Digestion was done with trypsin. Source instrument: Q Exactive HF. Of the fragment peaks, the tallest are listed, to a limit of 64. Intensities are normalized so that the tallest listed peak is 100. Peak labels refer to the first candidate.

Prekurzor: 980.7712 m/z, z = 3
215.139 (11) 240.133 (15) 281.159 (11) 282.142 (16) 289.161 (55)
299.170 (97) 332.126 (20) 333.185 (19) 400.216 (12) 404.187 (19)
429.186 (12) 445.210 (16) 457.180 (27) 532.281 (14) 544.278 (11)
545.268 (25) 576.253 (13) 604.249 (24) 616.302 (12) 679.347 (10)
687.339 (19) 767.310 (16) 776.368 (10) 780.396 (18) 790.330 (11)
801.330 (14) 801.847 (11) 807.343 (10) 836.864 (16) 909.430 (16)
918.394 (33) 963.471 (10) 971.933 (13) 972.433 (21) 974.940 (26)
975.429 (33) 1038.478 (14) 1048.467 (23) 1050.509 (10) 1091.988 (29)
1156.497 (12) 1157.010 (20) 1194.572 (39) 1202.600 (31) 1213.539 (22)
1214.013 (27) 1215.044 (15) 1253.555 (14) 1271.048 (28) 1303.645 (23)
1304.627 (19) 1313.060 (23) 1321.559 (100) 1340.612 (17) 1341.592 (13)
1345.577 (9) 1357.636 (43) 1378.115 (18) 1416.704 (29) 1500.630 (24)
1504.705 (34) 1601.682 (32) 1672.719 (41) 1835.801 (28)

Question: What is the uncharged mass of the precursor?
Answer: It comes to 2939.292 Da, via (m/z − 1.00728) × 3.

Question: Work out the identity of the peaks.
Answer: 215.139 int IT, 281.159 b3-H2O, 282.142 b3-NH3, 289.161 y2, 299.170 b3, 400.216 b4, 404.187 y3, 532.281 y4, 679.347 y5, 780.396 y6, 836.864 y14++, 909.430 y7, 918.394 y15++, 974.940 y16++, 1038.478 y8, 1048.467 y17++, 1091.988 y18++, 1156.497 y19++, 1213.539 y20++, 1253.555 y10, 1271.048 y21++, 1313.060 y22-NH3++, 1321.559 y22++, 1340.612 y11, 1378.115 y23++, 1500.630 y12, 1601.682 y13, 1672.719 y14, 1835.801 y15

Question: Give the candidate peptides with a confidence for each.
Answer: NAITDNESFLYATC[Carbamidomethyl]SSQEETFKDNR (confidence 99%)
Probable second peptide in the scan: DFGHFYGSSYIAAPDGTR, charge 2, m/z 980.95; its peaks: 333.185 y3, 457.180 b4, 545.268 y5, 604.249 b5, 616.302 y6, 687.339 y7, 767.310 b6, 1194.572 y12, 1345.577 b12, 1357.636 y13, 1504.705 y14